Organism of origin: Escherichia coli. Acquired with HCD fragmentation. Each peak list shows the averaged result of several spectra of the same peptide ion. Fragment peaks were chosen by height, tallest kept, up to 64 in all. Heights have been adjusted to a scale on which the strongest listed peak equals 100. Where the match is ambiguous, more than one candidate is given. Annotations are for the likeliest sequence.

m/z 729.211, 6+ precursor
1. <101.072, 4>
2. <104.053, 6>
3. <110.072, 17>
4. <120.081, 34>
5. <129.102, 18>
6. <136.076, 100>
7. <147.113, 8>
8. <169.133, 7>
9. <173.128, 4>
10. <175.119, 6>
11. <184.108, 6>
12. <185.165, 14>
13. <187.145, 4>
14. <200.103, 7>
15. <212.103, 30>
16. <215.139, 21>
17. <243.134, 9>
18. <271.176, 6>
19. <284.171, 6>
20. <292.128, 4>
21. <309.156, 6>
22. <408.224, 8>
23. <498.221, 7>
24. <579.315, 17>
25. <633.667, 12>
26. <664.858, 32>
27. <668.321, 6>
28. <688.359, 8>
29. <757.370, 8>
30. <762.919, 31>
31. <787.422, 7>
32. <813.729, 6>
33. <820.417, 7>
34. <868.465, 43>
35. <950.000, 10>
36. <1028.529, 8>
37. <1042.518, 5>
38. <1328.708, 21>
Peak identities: 104.053 is immonium M | 110.072 is immonium H | 120.081 is immonium F | 129.102 is y1-H2O | 136.076 is immonium Y | 147.113 is y1 | 184.108 is y3-H2O 2+ | 200.103 is int(AAG) | 215.139 is a2 | 243.134 is b2 | 284.171 is y2 | 292.128 is int(GAY) | 498.221 is b5-H2O | 664.858 is y12 2+ | 668.321 is b7-H2O | 688.359 is y6 | 757.370 is b8 | 762.919 is y14 2+ | 787.422 is y7 | 820.417 is y15 2+ | 1028.529 is y19 2+ | 1328.708 is y12
Assignment: EIADSIGAYLFVDMAHVAGLVAAGVYPN[Deamidated]PVPHAHVVTTTTHK, weak, 60%; alternatively something else, weak, 40%